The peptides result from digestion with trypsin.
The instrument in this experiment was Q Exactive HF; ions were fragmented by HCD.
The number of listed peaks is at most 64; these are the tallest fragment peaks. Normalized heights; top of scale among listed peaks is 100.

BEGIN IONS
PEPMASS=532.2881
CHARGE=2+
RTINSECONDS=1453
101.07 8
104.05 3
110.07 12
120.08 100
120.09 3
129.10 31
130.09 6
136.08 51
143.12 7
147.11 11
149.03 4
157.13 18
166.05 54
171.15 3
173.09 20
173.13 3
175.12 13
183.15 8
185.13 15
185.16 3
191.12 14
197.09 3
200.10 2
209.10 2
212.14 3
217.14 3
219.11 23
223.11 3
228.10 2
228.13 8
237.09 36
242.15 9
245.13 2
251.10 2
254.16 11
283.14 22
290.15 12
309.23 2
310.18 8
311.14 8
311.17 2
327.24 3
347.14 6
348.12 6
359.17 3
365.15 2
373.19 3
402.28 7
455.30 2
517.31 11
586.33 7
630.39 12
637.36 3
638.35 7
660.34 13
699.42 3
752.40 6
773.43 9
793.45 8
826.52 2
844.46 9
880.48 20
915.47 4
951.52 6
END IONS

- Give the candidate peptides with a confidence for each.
  KVVQMLQAM[Oxidation]
Estimated confidence: 0.99

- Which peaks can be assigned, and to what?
  m/z 101.07: imm(Q)
m/z 104.05: imm(M)
m/z 166.05: y(1)+
m/z 173.09: y(2)-CH4SO+
m/z 237.09: y(2)+
m/z 309.23: b(3)-H2O+
m/z 327.24: b(3)+
m/z 347.14: y(3)-H2O+
m/z 348.12: y(3)-NH3+
m/z 365.15: y(3)+
m/z 455.30: b(4)+
m/z 586.33: b(5)+
m/z 699.42: b(6)+

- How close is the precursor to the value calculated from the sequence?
  A theoretical m/z of 532.2856 puts the error at +4.8 ppm.

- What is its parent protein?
  Peptidase M14 domain-containing protein (PCOR1329_LOCUS4079, A0ABN9PQD4, Prorocentrum cordatum), residues 82 to 90; the same sequence is also encoded elsewhere (other genes: 3).

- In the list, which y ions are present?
  y1, y2 and y3.

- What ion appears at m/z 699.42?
  The peak at m/z 699.42 is assigned to b(6)+, which represents the first 6 residues (KVVQML), charge 1+.